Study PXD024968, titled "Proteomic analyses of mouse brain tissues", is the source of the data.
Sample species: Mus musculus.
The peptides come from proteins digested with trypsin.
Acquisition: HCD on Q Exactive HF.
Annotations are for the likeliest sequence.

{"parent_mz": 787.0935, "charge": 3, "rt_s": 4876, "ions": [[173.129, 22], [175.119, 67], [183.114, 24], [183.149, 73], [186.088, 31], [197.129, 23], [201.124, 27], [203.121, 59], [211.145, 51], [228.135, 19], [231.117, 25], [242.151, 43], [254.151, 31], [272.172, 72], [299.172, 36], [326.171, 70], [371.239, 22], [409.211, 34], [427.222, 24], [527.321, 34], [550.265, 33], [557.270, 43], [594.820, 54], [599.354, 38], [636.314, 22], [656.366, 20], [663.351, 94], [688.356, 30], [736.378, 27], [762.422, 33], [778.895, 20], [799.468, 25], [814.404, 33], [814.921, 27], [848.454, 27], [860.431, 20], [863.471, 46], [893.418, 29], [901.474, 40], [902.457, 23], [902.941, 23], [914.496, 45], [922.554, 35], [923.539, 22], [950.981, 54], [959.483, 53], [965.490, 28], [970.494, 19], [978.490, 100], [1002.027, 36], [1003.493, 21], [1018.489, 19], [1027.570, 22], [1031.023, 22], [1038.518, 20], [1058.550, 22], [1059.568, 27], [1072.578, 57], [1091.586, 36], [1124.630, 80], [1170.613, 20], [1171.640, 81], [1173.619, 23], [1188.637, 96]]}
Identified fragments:
ion	m/z
y1	175.119
y4	550.265
y5	663.351
y6	762.422
y7	863.471
y8	978.490
y9	1091.586
y10	1188.637
y10(2+)	594.820
b2	201.124
b9	959.483
b10	1072.578
b11	1171.640
y3-64	371.239
y5-64	599.354
y7-64	799.468
y8-64	914.496
y10-64	1124.630
y10-18	1170.613
b2-18	183.114
b3-18	254.151
a2	173.129
PLD internal	326.171
PLDT internal	427.222
Possible sequences:
1) LSAIMEKGELVPLDTVLDM(+15.99)LR - 99%
Molecular formula: C103H179N25O33S2
Precursor mass error: +2.0 ppm
Bond coverage: 11 of 20
Protein: Adenylate kinase isoenzyme 1 (Ak1, Q9R0Y5)
Position in protein: 57-77
Protein's organism: Mus musculus
Measured neutral mass: 2358.259 Da